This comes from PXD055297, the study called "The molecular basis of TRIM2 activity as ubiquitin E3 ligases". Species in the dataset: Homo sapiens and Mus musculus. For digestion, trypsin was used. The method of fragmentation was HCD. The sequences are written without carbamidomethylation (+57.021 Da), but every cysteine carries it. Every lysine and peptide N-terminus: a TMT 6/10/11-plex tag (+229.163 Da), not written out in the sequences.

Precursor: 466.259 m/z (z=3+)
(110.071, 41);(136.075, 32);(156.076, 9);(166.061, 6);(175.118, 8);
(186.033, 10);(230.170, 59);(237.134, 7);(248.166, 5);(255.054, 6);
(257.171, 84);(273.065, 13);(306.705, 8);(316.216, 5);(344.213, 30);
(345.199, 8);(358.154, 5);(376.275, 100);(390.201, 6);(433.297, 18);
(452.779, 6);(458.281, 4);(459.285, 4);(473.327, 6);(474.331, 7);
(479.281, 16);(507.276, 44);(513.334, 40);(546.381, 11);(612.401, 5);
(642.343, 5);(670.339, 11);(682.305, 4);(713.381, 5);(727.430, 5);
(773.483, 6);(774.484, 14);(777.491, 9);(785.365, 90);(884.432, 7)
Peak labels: 110.071 imm H; 136.075 imm Y; 230.170 intact tag; 237.134 internal-VH; 257.171 y2 2+; 306.705 y3 2+; 316.216 a1; 344.213 b1; 376.275 y1; 479.281 a2; 507.276 b2; 513.334 y2; 612.401 y3; 642.343 a3; 670.339 b3; 727.430 y4; 785.365 b4; 884.432 b5
Possible identities:
1. NYYDVHK, probability 99%
PTMs: only the fixed ones | Calculated monoisotopic mass: 1395.7552 Da | Matched intensity: 78% | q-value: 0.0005 | From protein: Protein regulator of cytokinesis 1 (Prc1, Q99K43) | Residues: 343-349 | Order taken from the database: none